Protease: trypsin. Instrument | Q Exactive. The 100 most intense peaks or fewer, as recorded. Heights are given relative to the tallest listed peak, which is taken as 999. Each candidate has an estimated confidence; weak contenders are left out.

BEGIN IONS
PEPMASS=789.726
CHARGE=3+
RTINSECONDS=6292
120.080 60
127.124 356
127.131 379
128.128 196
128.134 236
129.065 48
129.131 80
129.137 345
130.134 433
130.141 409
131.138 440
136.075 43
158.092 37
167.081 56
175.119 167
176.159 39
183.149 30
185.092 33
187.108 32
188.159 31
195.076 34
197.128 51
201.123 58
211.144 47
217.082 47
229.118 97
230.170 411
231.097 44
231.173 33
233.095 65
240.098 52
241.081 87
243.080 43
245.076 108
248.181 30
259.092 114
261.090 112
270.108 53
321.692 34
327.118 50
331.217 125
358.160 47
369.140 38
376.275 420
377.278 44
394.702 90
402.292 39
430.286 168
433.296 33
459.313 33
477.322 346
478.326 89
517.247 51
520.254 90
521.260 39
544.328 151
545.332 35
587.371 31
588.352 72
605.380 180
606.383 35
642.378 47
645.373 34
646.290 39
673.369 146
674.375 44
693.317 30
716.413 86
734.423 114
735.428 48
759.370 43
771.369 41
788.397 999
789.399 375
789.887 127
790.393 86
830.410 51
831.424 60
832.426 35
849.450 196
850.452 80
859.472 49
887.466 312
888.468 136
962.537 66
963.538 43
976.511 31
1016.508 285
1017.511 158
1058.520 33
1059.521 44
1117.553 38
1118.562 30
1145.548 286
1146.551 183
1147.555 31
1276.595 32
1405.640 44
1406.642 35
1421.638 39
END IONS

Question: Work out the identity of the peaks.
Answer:
tag reporter	127.12
tag reporter	127.13
tag reporter	128.13
tag reporter	128.13
tag reporter	129.13
tag reporter	129.14
tag reporter	130.13
tag reporter	130.14
tag reporter	131.14
internal VE-CO	201.12
internal ED-CO	217.08
internal VE	229.12
intact tag	230.17
internal EE-CO	231.10
intact tag 13C	231.17
internal EM-CO	233.10
internal EE-H2O	241.08
internal EM-H2O	243.08
internal ED	245.08
internal EE	259.09
internal EM	261.09
b1	331.22
internal VEE	358.16
y1	376.28
y1 13C	377.28
a2	402.29
b2	430.29
y2-H2O	459.31
y2	477.32
y2 13C	478.33
b3	544.33
b3 13C	545.33
y3-H2O	587.37
y3-NH3	588.35
y3	605.38
y3 13C	606.38
a4	645.37
b4	673.37
b4 13C	674.38
y4-H2O	716.41
y4	734.42
y4 13C	735.43
b5-NH3	771.37
y5	849.45
y5 13C	850.45
a6	859.47
b6	887.47
b6 13C	888.47
y6	962.54
y6 13C	963.54
b7	1016.51
b7 13C	1017.51
a8	1117.55
a8 13C	1118.56
b8	1145.55
b8 13C	1146.55
b8 13C2	1147.56
b9	1276.60
b10	1405.64
b10 13C	1406.64

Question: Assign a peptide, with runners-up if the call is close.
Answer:
1. [+229.1629]-TVNEDVEEMEIDEQTK[+229.1629] - 0.99

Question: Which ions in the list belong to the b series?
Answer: b1, b2, b3, b4, b6, b7, b8, b9 and b10.

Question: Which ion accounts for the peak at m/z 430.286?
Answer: The ion observed at m/z 430.286 is b2. It represents the first 2 residues (TV), charge 1+.

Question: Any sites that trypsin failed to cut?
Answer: Zero.

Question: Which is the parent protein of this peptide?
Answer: Bromodomain adjacent to zinc finger domain protein 1A (BAZ1A, Q9NRL2), residues 1030 to 1045.